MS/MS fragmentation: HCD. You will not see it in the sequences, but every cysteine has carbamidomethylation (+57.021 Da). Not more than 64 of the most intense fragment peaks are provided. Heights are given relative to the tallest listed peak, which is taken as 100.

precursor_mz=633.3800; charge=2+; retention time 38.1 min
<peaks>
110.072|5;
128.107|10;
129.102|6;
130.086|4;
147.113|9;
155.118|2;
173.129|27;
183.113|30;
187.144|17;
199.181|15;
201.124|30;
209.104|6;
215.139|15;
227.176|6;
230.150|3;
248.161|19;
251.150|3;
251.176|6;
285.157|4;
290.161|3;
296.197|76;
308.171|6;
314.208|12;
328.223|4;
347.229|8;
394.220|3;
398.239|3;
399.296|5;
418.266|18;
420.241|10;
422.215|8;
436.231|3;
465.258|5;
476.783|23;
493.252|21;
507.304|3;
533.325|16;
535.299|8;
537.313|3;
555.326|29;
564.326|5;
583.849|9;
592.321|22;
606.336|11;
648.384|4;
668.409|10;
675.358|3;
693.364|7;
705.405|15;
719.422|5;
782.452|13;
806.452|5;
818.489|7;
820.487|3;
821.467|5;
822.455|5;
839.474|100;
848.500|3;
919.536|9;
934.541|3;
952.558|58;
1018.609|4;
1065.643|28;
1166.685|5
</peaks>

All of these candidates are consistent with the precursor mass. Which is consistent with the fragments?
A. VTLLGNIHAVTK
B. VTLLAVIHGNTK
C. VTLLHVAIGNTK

VTLLGNIHAVTK (A). Series b and y, matched ions: 20 for A, 13 for B and 13 for C.

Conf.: probable, 90%
Assigned peaks: immonium H = 110.072 | y1-H2O = 129.102 | y1-NH3 = 130.086 | y1 = 147.113 | a2 = 173.129 | b2-H2O = 183.113 | int(TL-CO) = 187.144 | int(LL-CO) = 199.181 | b2 = 201.124 | int(HA) = 209.104 | int(TL) = 215.139 | int(LL) = 227.176 | y2-H2O = 230.150 | y2 = 248.161 | int(IH) = 251.150 | int(LGN) = 285.157 | b3-H2O = 296.197 | int(HAV) = 308.171 | b3 = 314.208 | int(TLL) = 328.223 | y3 = 347.229 | int(LLGN) = 398.239 | y4 = 418.266 | y8 2+ = 420.241 | int(GNIH) = 422.215 | int(NIHA) = 436.231 | y9 2+ = 476.783 | y10 2+ = 533.325 | y5-H2O = 537.313 | y5 = 555.326 | y11 2+ = 583.849 | y6 = 668.409 | y7 = 782.452 | y8-H2O = 821.467 | y8-NH3 = 822.455 | y8 = 839.474 | b8 = 848.500 | b9 = 919.536 | y9-H2O = 934.541 | y9 = 952.558 | b10 = 1018.609 | y10 = 1065.643 | y11 = 1166.685